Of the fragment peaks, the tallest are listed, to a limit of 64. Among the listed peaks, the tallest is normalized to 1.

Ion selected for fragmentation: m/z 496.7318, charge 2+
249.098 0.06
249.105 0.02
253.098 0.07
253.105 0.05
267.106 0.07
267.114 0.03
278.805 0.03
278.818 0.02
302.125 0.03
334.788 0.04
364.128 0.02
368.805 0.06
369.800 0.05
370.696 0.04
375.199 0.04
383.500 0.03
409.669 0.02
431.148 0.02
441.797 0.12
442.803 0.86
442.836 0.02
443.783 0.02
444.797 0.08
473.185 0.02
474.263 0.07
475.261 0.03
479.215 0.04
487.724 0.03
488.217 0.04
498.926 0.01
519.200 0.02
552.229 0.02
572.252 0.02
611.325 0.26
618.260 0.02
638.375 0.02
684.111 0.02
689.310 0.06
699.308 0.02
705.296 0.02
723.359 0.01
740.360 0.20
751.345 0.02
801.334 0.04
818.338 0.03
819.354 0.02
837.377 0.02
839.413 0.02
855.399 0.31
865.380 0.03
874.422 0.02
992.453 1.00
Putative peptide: HDEHVAER
Confidence: 99%
Could also be: none
Monoisotopic mass: 991.4472 Da | Mass error: +1.9 ppm | Bond coverage: 7 of 7 | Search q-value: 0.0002 | Measured neutral mass: 991.449 Da
Assigned peaks:
  992.453 parent
  855.399 y(7)
  611.325 y(5)
  740.360 y(6)
  474.263 y(4)
  253.098 b(2)
  689.310 b(6)
  375.199 y(3)
  488.217 parent-NH3²⁺
  818.338 b(7)
  487.724 parent-H2O²⁺
  364.128 b(3)-H2O
  409.669 b(7)²⁺
  618.260 b(5)
  519.200 b(4)
  837.377 y(7)-H2O

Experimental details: The sample material stems from Caulobacter vibrioides NA1000. Conditions of this sample: strain: NA1000; medium: PYE. The digest was prepared with trypsin. The data come from timsTOF Pro.